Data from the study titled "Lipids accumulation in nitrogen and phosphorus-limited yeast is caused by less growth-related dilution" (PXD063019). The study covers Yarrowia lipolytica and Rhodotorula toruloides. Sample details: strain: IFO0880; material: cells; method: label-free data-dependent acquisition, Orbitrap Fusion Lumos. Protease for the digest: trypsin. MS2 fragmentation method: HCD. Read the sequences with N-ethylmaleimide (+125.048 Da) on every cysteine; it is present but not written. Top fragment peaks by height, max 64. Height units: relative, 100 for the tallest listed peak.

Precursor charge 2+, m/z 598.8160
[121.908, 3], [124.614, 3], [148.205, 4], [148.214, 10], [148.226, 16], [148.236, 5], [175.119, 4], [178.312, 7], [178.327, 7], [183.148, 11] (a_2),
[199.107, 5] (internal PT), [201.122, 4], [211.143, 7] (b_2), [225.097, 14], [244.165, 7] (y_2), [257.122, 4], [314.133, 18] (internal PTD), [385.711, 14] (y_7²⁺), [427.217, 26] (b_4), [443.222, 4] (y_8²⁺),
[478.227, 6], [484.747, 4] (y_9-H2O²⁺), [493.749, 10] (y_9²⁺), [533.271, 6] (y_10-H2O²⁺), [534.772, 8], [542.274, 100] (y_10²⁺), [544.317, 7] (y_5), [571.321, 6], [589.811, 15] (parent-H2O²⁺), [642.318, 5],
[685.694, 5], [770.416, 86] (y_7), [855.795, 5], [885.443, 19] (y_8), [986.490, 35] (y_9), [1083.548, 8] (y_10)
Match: LPTDPESGRPK (99%)
PTMs: none
Formula: C51H85N15O18
Error: -1.9 ppm
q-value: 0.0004
Observed mass: 1195.617 Da